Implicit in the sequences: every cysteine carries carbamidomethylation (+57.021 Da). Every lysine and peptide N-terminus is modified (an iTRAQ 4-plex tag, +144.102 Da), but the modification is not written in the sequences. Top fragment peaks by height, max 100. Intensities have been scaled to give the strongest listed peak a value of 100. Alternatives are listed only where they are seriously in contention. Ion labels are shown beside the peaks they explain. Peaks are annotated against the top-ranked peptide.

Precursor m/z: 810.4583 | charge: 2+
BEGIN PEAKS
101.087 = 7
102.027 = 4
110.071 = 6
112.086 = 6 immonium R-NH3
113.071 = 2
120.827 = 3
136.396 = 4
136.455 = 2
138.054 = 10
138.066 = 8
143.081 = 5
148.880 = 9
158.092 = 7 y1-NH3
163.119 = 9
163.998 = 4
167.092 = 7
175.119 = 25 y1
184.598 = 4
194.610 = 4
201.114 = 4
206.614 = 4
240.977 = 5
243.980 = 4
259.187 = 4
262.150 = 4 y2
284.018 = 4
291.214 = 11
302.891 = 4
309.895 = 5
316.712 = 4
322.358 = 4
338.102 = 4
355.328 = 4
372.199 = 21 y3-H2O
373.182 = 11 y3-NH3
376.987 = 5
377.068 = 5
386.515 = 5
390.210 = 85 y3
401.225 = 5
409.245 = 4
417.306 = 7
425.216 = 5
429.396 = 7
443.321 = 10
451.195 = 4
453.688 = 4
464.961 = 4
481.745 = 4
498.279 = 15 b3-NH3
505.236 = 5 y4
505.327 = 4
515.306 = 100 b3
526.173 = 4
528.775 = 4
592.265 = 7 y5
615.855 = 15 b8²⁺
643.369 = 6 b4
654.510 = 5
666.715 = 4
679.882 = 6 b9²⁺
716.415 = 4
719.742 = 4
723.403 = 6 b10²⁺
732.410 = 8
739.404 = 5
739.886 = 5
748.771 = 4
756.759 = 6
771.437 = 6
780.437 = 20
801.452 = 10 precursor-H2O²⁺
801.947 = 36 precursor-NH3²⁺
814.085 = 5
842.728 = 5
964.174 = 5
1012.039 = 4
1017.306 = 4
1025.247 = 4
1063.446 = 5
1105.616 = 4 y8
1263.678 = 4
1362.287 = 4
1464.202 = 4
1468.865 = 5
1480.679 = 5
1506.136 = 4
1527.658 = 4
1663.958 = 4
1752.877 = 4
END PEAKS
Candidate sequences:
* RVDQLKSDQSR (very strong)
Calculated monoisotopic mass: 1618.8995 Da | Mass error: +1.6 ppm | Taxon: Homo sapiens | Precursor neutral mass: 1618.902 Da | Order not shown by the fragments: R1-D3, L5-K6

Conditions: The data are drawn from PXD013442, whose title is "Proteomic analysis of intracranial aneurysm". The sample under study is from Homo sapiens. Recorded for this sample: material: brain vessel tissue; groups in itraq mix: control and three intracranial aneurysm subgroups (pooled). The peptides result from digestion with trypsin. Run on LTQ Orbitrap, fragmented with HCD.